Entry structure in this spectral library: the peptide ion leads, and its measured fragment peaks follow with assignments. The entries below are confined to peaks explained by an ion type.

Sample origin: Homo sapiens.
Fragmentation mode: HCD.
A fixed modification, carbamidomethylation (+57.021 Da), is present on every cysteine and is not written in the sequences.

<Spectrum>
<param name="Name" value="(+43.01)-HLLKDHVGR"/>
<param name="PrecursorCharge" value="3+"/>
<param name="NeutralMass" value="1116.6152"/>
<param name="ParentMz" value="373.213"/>
<data>
  <peak peak_mz="153.08" y="31" annotation="a1+"/>
  <peak peak_mz="158.09" y="8" annotation="y1-NH3+"/>
  <peak peak_mz="175.12" y="23" annotation="y1+"/>
  <peak peak_mz="181.07" y="22" annotation="b1+"/>
  <peak peak_mz="215.11" y="11" annotation="y2-NH3+"/>
  <peak peak_mz="232.14" y="62" annotation="y2+"/>
  <peak peak_mz="234.64" y="46" annotation="y4++"/>
  <peak peak_mz="253.09" y="13" annotation="DH internal"/>
  <peak peak_mz="292.15" y="13" annotation="y5++"/>
  <peak peak_mz="294.16" y="8" annotation="b2+"/>
  <peak peak_mz="331.21" y="100" annotation="y3+"/>
  <peak peak_mz="347.19" y="10" annotation="y6-H2O++"/>
  <peak peak_mz="356.20" y="38" annotation="y6++"/>
  <peak peak_mz="367.54" y="32" annotation="prec-NH3+++"/>
  <peak peak_mz="381.19" y="9" annotation="KDH internal"/>
  <peak peak_mz="385.70" y="10" annotation="b6-NH3++"/>
  <peak peak_mz="412.74" y="37" annotation="y7++"/>
  <peak peak_mz="468.27" y="64" annotation="y4+"/>
  <peak peak_mz="469.28" y="14" annotation="y8++"/>
  <peak peak_mz="494.27" y="9" annotation="LKDH internal"/>
  <peak peak_mz="583.29" y="63" annotation="y5+"/>
  <peak peak_mz="711.39" y="34" annotation="y6+"/>
  <peak peak_mz="824.47" y="7" annotation="y7+"/>
</data>
</Spectrum>
ID confidence: confident, 99%

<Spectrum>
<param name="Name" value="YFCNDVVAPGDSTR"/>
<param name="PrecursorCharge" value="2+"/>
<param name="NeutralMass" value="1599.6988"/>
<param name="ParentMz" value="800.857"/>
<data>
  <peak peak_mz="120.08" y="28" annotation="imm F"/>
  <peak peak_mz="133.04" y="22" annotation="imm C(cam)"/>
  <peak peak_mz="136.08" y="59" annotation="imm Y"/>
  <peak peak_mz="155.08" y="11" annotation="PG internal"/>
  <peak peak_mz="175.12" y="40" annotation="y1+"/>
  <peak peak_mz="226.12" y="20" annotation="APG internal"/>
  <peak peak_mz="275.08" y="10" annotation="CN internal"/>
  <peak peak_mz="283.14" y="41" annotation="a2+"/>
  <peak peak_mz="311.14" y="18" annotation="b2+"/>
  <peak peak_mz="329.15" y="5" annotation="NDV internal"/>
  <peak peak_mz="363.20" y="30" annotation="y3+"/>
  <peak peak_mz="390.11" y="37" annotation="CND internal"/>
  <peak peak_mz="471.17" y="10" annotation="b3+"/>
  <peak peak_mz="489.18" y="6" annotation="CNDV internal"/>
  <peak peak_mz="537.18" y="12" annotation="FCND internal"/>
  <peak peak_mz="615.27" y="5" annotation="y6-NH3+"/>
  <peak peak_mz="632.30" y="100" annotation="y6+"/>
  <peak peak_mz="685.33" y="5" annotation="y7-H2O+"/>
  <peak peak_mz="703.34" y="84" annotation="y7+"/>
  <peak peak_mz="901.47" y="38" annotation="y9+"/>
  <peak peak_mz="1016.49" y="18" annotation="y10+"/>
  <peak peak_mz="1130.55" y="26" annotation="y11+"/>
  <peak peak_mz="1290.58" y="21" annotation="y12+"/>
</data>
</Spectrum>
ID confidence: confident, 99%

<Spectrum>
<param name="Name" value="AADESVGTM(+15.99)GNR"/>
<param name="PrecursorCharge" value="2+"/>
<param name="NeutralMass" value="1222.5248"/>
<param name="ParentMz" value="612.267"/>
<data>
  <peak peak_mz="102.06" y="5" annotation="imm E"/>
  <peak peak_mz="115.09" y="29" annotation="a2+"/>
  <peak peak_mz="143.08" y="33" annotation="b2+"/>
  <peak peak_mz="175.12" y="11" annotation="y1+"/>
  <peak peak_mz="187.07" y="8" annotation="AD internal"/>
  <peak peak_mz="199.07" y="6" annotation="ES-H2O internal"/>
  <peak peak_mz="217.08" y="15" annotation="ES internal"/>
  <peak peak_mz="245.08" y="37" annotation="DE internal"/>
  <peak peak_mz="258.11" y="40" annotation="b3+"/>
  <peak peak_mz="314.10" y="18" annotation="DES-H2O internal"/>
  <peak peak_mz="316.11" y="10" annotation="ADE internal"/>
  <peak peak_mz="332.11" y="12" annotation="DES internal"/>
  <peak peak_mz="346.18" y="12" annotation="y3+"/>
  <peak peak_mz="359.16" y="8" annotation="a4+"/>
  <peak peak_mz="387.15" y="8" annotation="b4+"/>
  <peak peak_mz="456.17" y="9" annotation="b5-H2O+"/>
  <peak peak_mz="474.18" y="6" annotation="b5+"/>
  <peak peak_mz="493.22" y="8" annotation="y4+"/>
  <peak peak_mz="530.27" y="8" annotation="y5-CH4SO+"/>
  <peak peak_mz="587.29" y="60" annotation="y6-CH4SO+"/>
  <peak peak_mz="594.27" y="16" annotation="y5+"/>
  <peak peak_mz="633.28" y="7" annotation="y6-H2O+"/>
  <peak peak_mz="651.29" y="100" annotation="y6+"/>
  <peak peak_mz="686.36" y="23" annotation="y7-CH4SO+"/>
  <peak peak_mz="750.36" y="34" annotation="y7+"/>
  <peak peak_mz="773.39" y="28" annotation="y8-CH4SO+"/>
  <peak peak_mz="837.39" y="48" annotation="y8+"/>
  <peak peak_mz="902.43" y="8" annotation="y9-CH4SO+"/>
  <peak peak_mz="966.43" y="13" annotation="y9+"/>
  <peak peak_mz="1017.45" y="10" annotation="y10-CH4SO+"/>
  <peak peak_mz="1081.46" y="17" annotation="y10+"/>
</data>
</Spectrum>
ID confidence: confident, 99%

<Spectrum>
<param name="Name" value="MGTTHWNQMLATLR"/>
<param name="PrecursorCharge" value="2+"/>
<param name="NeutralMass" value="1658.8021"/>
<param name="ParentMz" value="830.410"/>
<data>
  <peak peak_mz="110.07" y="74" annotation="imm H"/>
  <peak peak_mz="175.12" y="42" annotation="y1+"/>
  <peak peak_mz="389.25" y="32" annotation="y3+"/>
  <peak peak_mz="460.29" y="37" annotation="y4+"/>
  <peak peak_mz="573.37" y="40" annotation="y5+"/>
  <peak peak_mz="635.33" y="33" annotation="y10++"/>
  <peak peak_mz="704.41" y="15" annotation="y6+"/>
  <peak peak_mz="714.30" y="12" annotation="b6+"/>
  <peak peak_mz="764.89" y="13" annotation="y13++"/>
  <peak peak_mz="832.47" y="26" annotation="y7+"/>
  <peak peak_mz="946.52" y="91" annotation="y8+"/>
  <peak peak_mz="1132.59" y="100" annotation="y9+"/>
  <peak peak_mz="1269.66" y="15" annotation="y10+"/>
</data>
</Spectrum>
ID confidence: confident, 99%

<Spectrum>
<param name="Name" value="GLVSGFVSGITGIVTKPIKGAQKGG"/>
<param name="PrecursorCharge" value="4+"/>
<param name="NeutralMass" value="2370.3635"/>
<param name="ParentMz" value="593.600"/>
<data>
  <peak peak_mz="120.08" y="39" annotation="imm F"/>
  <peak peak_mz="143.12" y="100" annotation="a2+"/>
  <peak peak_mz="171.11" y="44" annotation="b2+"/>
  <peak peak_mz="187.11" y="9" annotation="VS internal"/>
  <peak peak_mz="187.14" y="28" annotation="IT-CO internal"/>
  <peak peak_mz="201.12" y="7" annotation="VT internal"/>
  <peak peak_mz="215.14" y="7" annotation="IT internal"/>
  <peak peak_mz="230.15" y="11" annotation="TK internal"/>
  <peak peak_mz="254.15" y="6" annotation="GIT-H2O internal"/>
  <peak peak_mz="270.18" y="11" annotation="b3+"/>
  <peak peak_mz="272.16" y="15" annotation="GIT internal"/>
  <peak peak_mz="292.13" y="17" annotation="SGF internal"/>
  <peak peak_mz="391.20" y="9" annotation="VSGF internal"/>
  <peak peak_mz="492.30" y="7" annotation="y10++"/>
  <peak peak_mz="542.83" y="13" annotation="y11++"/>
  <peak peak_mz="648.90" y="8" annotation="y13++"/>
  <peak peak_mz="677.41" y="29" annotation="y14++"/>
  <peak peak_mz="727.94" y="34" annotation="y15++"/>
  <peak peak_mz="812.99" y="12" annotation="y17++"/>
  <peak peak_mz="813.49" y="13" annotation="y17++ M+1"/>
  <peak peak_mz="855.50" y="38" annotation="y9+"/>
  <peak peak_mz="856.51" y="52" annotation="y18++"/>
  <peak peak_mz="906.04" y="12" annotation="y19++"/>
  <peak peak_mz="983.60" y="6" annotation="y10+"/>
  <peak peak_mz="1084.65" y="10" annotation="y11+"/>
  <peak peak_mz="1183.72" y="8" annotation="y12+"/>
</data>
</Spectrum>
ID confidence: confident, 99%